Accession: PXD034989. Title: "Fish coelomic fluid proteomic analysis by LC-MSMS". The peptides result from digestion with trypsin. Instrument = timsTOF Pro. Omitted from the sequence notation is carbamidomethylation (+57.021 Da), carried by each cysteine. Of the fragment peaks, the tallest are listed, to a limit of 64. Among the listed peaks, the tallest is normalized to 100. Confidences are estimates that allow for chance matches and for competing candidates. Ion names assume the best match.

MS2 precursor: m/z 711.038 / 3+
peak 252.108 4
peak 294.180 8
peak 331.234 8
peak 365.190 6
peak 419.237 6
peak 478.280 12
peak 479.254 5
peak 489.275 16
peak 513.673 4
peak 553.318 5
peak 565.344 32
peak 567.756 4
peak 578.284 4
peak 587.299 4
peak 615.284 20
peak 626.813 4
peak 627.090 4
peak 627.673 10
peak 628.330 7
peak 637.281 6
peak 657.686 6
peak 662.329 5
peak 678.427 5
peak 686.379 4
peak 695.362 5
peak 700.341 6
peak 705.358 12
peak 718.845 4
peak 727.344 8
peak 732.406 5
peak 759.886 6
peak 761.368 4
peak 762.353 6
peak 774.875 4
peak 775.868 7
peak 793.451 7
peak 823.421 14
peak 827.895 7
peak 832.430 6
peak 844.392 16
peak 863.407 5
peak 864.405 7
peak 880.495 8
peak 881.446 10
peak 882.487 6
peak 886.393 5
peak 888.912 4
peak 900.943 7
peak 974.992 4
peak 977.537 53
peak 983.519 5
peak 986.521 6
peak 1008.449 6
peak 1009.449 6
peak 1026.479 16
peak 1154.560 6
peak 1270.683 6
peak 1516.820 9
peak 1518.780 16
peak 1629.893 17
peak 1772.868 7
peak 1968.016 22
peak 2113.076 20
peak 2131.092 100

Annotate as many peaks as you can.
[(252.108, "int(NH)"), (331.234, "y3"), (365.190, "int(NHL)"), (419.237, "int(PHLA)"), (489.275, "y9(2+)"), (553.318, "y10(2+)"), (565.344, "y5"), (615.284, "b5"), (627.673, "y16(3+)"), (678.427, "y6"), (705.358, "prec-NH3(3+)"), (727.344, "b12(2+)"), (762.353, "b6"), (774.875, "b13-H2O(2+)"), (793.451, "y7"), (863.407, "b7"), (880.495, "y8"), (900.943, "b15(2+)"), (977.537, "y9"), (1008.449, "b8-H2O"), (1009.449, "b8-NH3"), (1026.479, "b8"), (1154.560, "b9"), (1516.820, "y13"), (1629.893, "y14"), (1968.016, "y17"), (2131.092, "prec")]

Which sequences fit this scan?
YSNHLFTYKPSDIPHLAK, 99%